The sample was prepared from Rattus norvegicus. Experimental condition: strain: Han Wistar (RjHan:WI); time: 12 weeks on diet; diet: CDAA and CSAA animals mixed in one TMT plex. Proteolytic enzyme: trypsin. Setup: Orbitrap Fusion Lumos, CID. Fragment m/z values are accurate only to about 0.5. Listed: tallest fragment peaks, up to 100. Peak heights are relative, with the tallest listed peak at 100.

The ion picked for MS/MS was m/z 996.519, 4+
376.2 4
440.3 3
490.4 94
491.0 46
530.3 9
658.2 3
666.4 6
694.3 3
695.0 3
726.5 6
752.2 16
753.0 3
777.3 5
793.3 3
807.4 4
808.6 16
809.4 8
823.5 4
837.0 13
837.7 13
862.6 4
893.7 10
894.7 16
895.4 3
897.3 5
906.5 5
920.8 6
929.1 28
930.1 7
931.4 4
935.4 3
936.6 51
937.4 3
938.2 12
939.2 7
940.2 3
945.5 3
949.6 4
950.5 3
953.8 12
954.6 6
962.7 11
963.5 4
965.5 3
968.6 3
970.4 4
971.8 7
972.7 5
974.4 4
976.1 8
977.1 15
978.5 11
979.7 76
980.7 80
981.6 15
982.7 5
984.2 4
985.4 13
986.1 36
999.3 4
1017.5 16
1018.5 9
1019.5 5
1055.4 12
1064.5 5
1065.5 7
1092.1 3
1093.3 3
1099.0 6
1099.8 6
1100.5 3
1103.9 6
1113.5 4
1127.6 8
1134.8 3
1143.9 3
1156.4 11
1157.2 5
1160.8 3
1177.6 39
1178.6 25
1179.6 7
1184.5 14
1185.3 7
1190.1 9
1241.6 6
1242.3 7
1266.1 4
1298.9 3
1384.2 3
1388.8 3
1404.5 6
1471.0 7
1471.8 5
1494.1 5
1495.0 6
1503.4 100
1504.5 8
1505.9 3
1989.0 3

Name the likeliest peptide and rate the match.
[Acetyl]-M[Oxidation]NLSTANHHIPLNDGNSIPIIGLGTYSDPRPVPGK[TMT6plex]
Posterior probability: 99%

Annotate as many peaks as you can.
y1 (376.2), y7(2+) (490.4), y3 (530.3), b6-H2O (658.2), y5 (726.5), y12(2+) (752.2), y13(2+) (808.6), b14(2+) (809.4), y14(2+) (837.0), b15(2+) (837.7), y15(2+) (893.7), b16(2+) (894.7), y25(3+) (936.6), b17(2+) (938.2), y7-NH3 (962.7), y7 (979.7), b18-H2O(2+) (985.4), y18(2+) (1055.4), b9 (1064.5), b20(2+) (1099.8), b21(2+) (1156.4), b10 (1177.6), b10 iso1 (1178.6), y32(3+) (1190.1), y23(2+) (1298.9)